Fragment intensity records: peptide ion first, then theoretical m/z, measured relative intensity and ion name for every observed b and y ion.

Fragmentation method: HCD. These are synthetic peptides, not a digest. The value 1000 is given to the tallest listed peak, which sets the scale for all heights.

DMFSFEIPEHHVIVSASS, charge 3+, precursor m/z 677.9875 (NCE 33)
106.050[1000] (y1)
247.075[983] (b2)
193.082[769] (y2)
394.143[319] (b3)
1162.585[213] (y11)
735.330[189] (b12 2+)
841.406[172] (b14 2+)
481.175[163] (b4)
757.286[153] (b6)
685.795[153] (b11 2+)
791.872[131] (b13 2+)
884.922[87] (b15 2+)
893.444[81] (y16 2+)
581.796[81] (y11 2+)
776.394[58] (y14 2+)
819.910[51] (y15 2+)
351.151[44] (y4)
264.119[31] (y3)

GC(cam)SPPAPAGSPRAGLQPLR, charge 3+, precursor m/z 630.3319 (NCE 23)
792.952[1000] (y16 2+)
836.468[887] (y17 2+)
744.426[642] (y15 2+)
660.381[355] (y13 2+)
218.059[215] (b2)
305.091[135] (b3)
695.899[91] (y14 2+)
570.234[53] (b6)
402.144[21] (b4)
547.825[6] (y10 2+)

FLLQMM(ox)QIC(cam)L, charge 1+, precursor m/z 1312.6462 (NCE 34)
261.160[1000] (b2)
502.302[457] (b4)
374.244[425] (b3)
292.133[411] (y2)
633.343[382] (b5)
780.378[307] (b6)
908.437[290] (b7)

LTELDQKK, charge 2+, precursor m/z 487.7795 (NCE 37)
147.113[1000] (y1)
518.293[602] (y4)
631.377[600] (y5)
275.208[481] (y2)
403.266[266] (y3)
760.420[141] (y6)
316.192[89] (y5 2+)
215.139[69] (b2)

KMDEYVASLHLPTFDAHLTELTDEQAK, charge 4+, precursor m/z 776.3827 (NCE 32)
908.442[1000] (y16 2+)
587.782[765] (b10 2+)
1034.500[563] (y9)
1037.497[454] (b9)
909.940[316] (b16 2+)
1147.584[249] (y10)
933.452[232] (y8)
691.326[204] (y6)
804.410[199] (y7)
874.422[195] (b15 2+)
644.324[192] (b11 2+)
218.150[182] (y2)
964.984[169] (y17 2+)
678.344[160] (y12 2+)
147.113[159] (y1)
924.413[127] (b8)
574.296[123] (y10 2+)
690.344[119] (b18 3+)
652.649[119] (b17 3+)
475.251[108] (y4)
590.278[98] (y5)
642.825[93] (y11 2+)
948.463[88] (y25 3+)
1287.640[83] (b11)
1174.556[81] (b10)
809.391[80] (y14 2+)
1033.513[72] (y18 2+)
766.344[68] (b6)
346.208[64] (y3)
859.915[63] (y15 2+)
837.381[57] (b7)
643.658[56] (y17 3+)
1169.090[55] (y21 2+)
1284.643[53] (y11)
1355.680[48] (y12)
867.106[48] (y23 3+)
962.460[47] (b25 3+)
735.857[39] (y13 2+)
992.143[37] (y26 3+)

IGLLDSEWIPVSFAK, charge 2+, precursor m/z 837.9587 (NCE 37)
648.372[1000] (y6)
452.250[301] (y4)
284.197[288] (b3)
171.113[206] (b2)
365.218[108] (y3)
761.456[105] (y7)
218.150[99] (y2)
947.535[58] (y8)
147.113[56] (y1)
474.271[45] (y8 2+)
1278.636[44] (y11)
1163.609[39] (y10)
551.319[36] (y5)
1076.578[21] (y9)
512.308[19] (b5)
914.462[16] (b8)
1391.721[14] (y12)
728.383[11] (b7)
1027.546[8] (b9)
781.417[2] (y14 2+)

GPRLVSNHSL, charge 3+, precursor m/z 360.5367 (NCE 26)
557.268[1000] (y5)
424.267[623] (b4)
311.183[352] (b3)
356.193[302] (y3)
110.071[188] (imm H)
470.236[161] (y4)
523.335[161] (b5)
463.264[124] (y8 2+)
724.410[84] (b7)
511.791[70] (y9 2+)
474.754[70] (b9 2+)
656.336[69] (y6)
431.238[67] (b8 2+)
219.134[63] (y2)
279.138[60] (y5 2+)
156.095[50] (b3 2+)
132.102[47] (y1)
262.171[47] (b5 2+)
212.637[28] (b4 2+)
155.081[22] (b2)
305.687[18] (b6 2+)
610.367[10] (b6)
328.672[10] (y6 2+)

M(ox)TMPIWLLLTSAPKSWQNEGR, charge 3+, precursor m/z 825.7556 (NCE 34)
249.090[1000] (b2)
1101.544[768] (y9)
1360.660[585] (y12)
175.119[462] (y1)
1048.568[445] (y18 2+)
1259.613[440] (y11)
380.131[368] (b3)
1473.745[345] (y13)
943.500[315] (y16 2+)
1586.828[265] (y14)
850.460[252] (y15 2+)
1172.581[235] (y10)
793.918[212] (y14 2+)
876.396[211] (y7)
1004.491[173] (y8)
551.275[134] (y9 2+)
680.834[114] (y12 2+)

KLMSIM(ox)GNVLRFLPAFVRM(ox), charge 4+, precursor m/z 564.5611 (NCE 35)
736.381[1000] (y6)
568.291[966] (y4)
703.886[962] (b12 2+)
368.694[924] (y6 2+)
760.428[708] (b13 2+)
630.352[684] (b11 2+)
573.343[615] (b5)
639.328[603] (y5)
768.429[577] (y13 2+)
421.223[534] (y3)
633.363[389] (y10 2+)
460.259[291] (b4)
166.053[289] (y1)
682.897[270] (y11 2+)
360.693[225] (b6 2+)
322.154[212] (y2)
284.649[157] (y4 2+)
373.227[153] (b3)
739.919[135] (y12 2+)
844.473[132] (b15 2+)
420.570[123] (b11 3+)
242.186[116] (b2)
841.947[92] (y14 2+)
495.759[62] (b9 2+)
891.443[55] (b8)
576.821[47] (y9 2+)
645.363[46] (b17 3+)
446.225[32] (b8 2+)
808.954[31] (b14 2+)
211.115[26] (y3 2+)
425.236[18] (y7 2+)

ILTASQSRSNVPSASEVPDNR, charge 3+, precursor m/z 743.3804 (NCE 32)
1001.483[1000] (y19 2+)
1071.506[759] (y10)
289.162[649] (y2)
501.242[610] (y4)
227.175[496] (b2)
1157.627[440] (b11)
536.257[361] (y10 2+)
915.440[355] (y17 2+)
950.959[341] (y18 2+)
816.385[323] (y7)
974.454[316] (y9)
600.310[316] (y5)
887.422[179] (y8)
729.353[134] (y6)
871.924[120] (y16 2+)
328.223[116] (b3)
807.895[101] (y15 2+)
1058.025[98] (y20 2+)
529.783[78] (b10 2+)
175.119[68] (y1)
579.317[44] (b11 2+)
251.124[38] (y4 2+)
857.484[25] (b8)

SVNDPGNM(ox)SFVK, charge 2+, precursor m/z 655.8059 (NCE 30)
895.434[1000] (y8)
448.221[580] (y8 2+)
187.108[376] (b2)
1124.504[224] (y10)
1010.461[138] (y9)
416.178[137] (b4)
798.381[117] (y7)
301.151[86] (b3)
147.113[76] (y1)
246.181[48] (y2)
480.282[42] (y4)
627.317[37] (y5)
505.734[34] (y9 2+)
741.360[30] (y6)
562.756[27] (y10 2+)
393.250[25] (y3)
612.290[8] (y11 2+)

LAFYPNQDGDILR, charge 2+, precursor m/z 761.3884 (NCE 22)
1027.517[1000] (y9)
514.262[396] (y9 2+)
332.197[373] (b3)
595.794[311] (y10 2+)
669.328[224] (y11 2+)
495.260[178] (b4)
1190.580[142] (y10)
185.128[59] (b2)
930.464[39] (y8)
704.846[36] (y12 2+)
688.362[35] (y6)
1337.648[32] (y11)
573.336[30] (y5)
401.287[23] (y3)
816.421[21] (y7)
175.119[19] (y1)
288.203[13] (y2)
592.313[13] (b5)
834.414[12] (b7)
949.441[10] (b8)
1121.490[8] (b10)
1347.658[8] (b12)
706.356[7] (b6)
1408.686[6] (y12)
1234.574[6] (b11)
465.736[3] (y8 2+)
516.314[3] (y4)

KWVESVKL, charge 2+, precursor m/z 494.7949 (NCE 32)
260.197[1000] (y2)
729.393[716] (b6)
860.488[704] (y7)
674.408[696] (y6)
575.340[321] (y5)
630.325[255] (b5)
446.297[223] (y4)
414.250[210] (b3)
132.102[180] (y1)
543.293[160] (b4)
315.182[131] (b2)
359.265[96] (y3)
857.488[87] (b7)